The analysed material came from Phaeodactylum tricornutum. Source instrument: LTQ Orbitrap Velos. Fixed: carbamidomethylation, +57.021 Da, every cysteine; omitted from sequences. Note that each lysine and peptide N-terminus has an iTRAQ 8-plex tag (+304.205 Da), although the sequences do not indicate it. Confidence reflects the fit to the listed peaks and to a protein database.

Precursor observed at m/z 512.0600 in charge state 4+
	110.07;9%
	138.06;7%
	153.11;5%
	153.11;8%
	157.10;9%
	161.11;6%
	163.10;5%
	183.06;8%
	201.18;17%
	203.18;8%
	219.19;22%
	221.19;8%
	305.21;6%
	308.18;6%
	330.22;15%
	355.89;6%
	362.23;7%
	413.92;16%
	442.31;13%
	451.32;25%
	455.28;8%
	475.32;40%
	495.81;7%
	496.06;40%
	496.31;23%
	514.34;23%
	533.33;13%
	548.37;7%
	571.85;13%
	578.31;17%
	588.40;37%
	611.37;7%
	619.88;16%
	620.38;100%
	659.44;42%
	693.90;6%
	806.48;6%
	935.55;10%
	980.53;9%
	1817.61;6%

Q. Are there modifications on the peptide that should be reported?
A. Yes, this peptide has oxidation on M5.

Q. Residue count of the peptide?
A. Peptide length = 11 residues.

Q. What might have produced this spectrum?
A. GLIAM(+15.99)PDGSKK (0.99)

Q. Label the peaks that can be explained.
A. cleaved tag 305.21 | b1 362.23 | y6³⁺ 413.92 | y2²⁺ 442.31 | y1 451.32 | b2 475.32 | precursor-CH4SO⁴⁺ 496.06 | precursor-CH4SO⁴⁺ M+1 496.31 | y4²⁺ 514.34 | y5²⁺ 571.85 | b3 588.40 | y6-H2O²⁺ 611.37 | y6²⁺ 620.38 | b4 659.44 | y7²⁺ 693.90 | b5 806.48